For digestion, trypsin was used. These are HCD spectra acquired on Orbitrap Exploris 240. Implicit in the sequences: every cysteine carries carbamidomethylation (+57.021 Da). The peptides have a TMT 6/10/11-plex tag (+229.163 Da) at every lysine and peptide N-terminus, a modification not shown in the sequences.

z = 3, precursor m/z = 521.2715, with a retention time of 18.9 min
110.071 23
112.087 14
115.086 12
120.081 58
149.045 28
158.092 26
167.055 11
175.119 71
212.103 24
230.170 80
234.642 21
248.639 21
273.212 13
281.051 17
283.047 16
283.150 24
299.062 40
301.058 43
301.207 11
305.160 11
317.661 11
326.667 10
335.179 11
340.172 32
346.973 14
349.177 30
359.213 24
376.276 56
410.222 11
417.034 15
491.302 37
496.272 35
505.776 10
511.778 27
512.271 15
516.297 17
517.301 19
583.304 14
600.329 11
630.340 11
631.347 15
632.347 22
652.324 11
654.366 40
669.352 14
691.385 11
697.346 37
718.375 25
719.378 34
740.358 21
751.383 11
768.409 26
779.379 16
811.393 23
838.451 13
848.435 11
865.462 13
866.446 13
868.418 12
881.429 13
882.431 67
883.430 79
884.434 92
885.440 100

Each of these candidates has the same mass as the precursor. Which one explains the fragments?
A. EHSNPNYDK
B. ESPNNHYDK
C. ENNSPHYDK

The answer is A.

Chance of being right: 99%
Marked peaks:
| m/z | ion |
|---|---|
| 376.28 | y1 +K |
| 491.30 | y2 +D |
| 654.37 | y3 +Y |
| 768.41 | y4 +N |
| 865.46 | y5 +P |
| 359.21 | b1 +E |
| 496.27 | b2 +H |
| 248.64 | b2^2 |
| 583.30 | b3 +S |
| 697.35 | b4 +N |
| 349.18 | b4^2 |
| 751.38 | y4-17 |
| 848.44 | y5-17 |
| 283.15 | b3-18^2 |
| 340.17 | b4-18^2 |
| 669.35 | a4 |
| 110.07 | imm H |
| 230.17 | intact tag |